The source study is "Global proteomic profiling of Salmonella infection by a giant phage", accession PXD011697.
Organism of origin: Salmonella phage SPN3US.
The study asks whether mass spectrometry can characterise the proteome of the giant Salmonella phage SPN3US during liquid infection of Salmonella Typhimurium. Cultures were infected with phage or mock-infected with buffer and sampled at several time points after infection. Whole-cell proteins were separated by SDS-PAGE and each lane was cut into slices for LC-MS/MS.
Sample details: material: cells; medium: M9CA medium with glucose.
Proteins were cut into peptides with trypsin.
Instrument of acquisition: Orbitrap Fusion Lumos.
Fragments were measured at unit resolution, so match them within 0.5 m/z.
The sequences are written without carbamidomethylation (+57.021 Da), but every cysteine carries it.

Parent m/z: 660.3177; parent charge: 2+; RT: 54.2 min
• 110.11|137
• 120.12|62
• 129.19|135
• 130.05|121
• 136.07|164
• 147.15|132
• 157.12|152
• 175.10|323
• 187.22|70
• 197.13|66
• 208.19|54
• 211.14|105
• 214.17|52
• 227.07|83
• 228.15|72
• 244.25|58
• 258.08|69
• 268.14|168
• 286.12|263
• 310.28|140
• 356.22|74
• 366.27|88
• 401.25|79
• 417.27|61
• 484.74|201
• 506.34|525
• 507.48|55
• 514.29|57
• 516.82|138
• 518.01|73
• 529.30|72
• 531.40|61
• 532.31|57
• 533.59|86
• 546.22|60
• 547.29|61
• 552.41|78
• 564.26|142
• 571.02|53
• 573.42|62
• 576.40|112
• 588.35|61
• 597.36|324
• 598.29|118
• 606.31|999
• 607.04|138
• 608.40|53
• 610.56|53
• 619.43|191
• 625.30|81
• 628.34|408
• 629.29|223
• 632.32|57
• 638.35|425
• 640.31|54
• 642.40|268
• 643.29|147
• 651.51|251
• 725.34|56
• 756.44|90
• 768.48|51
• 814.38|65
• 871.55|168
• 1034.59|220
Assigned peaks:
y1 +K: 147.15
y2 +Y: 310.28
y4 +PV: 506.34
y6 +LH: 756.44
y7 +D: 871.55
y8 +Y: 1034.59
b2 +[Acetyl]-DQ: 286.12
b4 +YD: 564.26
b6 +LH: 814.38
y1-18: 129.19
b2-18: 268.14
b4-18: 546.22
b4-17: 547.29
a2: 258.08
precursor-18^2: 651.51
immonium H: 110.11
immonium Y: 136.07
y4 M+1: 507.48
Candidate: [Acetyl]-DQYDLHPVYK, probability 0.70 / something else, probability 0.30